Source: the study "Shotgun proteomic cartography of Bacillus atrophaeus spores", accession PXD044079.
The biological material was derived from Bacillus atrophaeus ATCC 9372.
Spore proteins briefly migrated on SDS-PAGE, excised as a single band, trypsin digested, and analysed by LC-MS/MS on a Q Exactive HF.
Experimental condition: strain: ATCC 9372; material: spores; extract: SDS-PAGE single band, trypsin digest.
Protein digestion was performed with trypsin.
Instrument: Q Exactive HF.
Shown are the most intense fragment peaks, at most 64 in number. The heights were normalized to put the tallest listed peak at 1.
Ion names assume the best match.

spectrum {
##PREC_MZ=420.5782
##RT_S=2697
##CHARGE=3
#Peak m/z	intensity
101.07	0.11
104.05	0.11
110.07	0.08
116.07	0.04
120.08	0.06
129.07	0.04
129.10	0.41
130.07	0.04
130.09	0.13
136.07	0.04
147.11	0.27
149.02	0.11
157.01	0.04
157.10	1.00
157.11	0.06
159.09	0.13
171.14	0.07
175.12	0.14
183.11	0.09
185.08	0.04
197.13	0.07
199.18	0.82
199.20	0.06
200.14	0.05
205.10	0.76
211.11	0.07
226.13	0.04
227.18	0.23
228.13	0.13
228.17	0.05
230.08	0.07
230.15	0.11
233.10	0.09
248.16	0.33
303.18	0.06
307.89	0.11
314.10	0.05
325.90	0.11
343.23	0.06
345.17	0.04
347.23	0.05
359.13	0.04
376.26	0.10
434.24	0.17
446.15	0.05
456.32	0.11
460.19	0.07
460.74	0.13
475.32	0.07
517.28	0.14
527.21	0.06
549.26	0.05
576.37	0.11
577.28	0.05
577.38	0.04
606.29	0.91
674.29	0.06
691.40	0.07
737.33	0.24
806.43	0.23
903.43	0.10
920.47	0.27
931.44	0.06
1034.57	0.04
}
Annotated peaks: 147.11: y1+; 248.16: y2+; 376.26: y3+; 475.32: y4+; 576.37: y5+; 691.40: y6+; 806.43: y7+; 920.47: y8+; 460.74: y8++; 517.28: y9++; 227.18: b2+; 129.10: y1-H2O+; 130.09: y1-NH3+; 230.15: y2-H2O+; 116.07: y2-NH3++; 903.43: y8-NH3+; 199.18: a2+; 446.15: internal-NDDT
Peptide call: IILNDDTVKTK - confident, 99%
Mods: none; Formula: C55H98N14O19; Theoretical neutral mass: 1258.7133 Da; Mass error: -0.4 ppm; Intensity explained: 38%; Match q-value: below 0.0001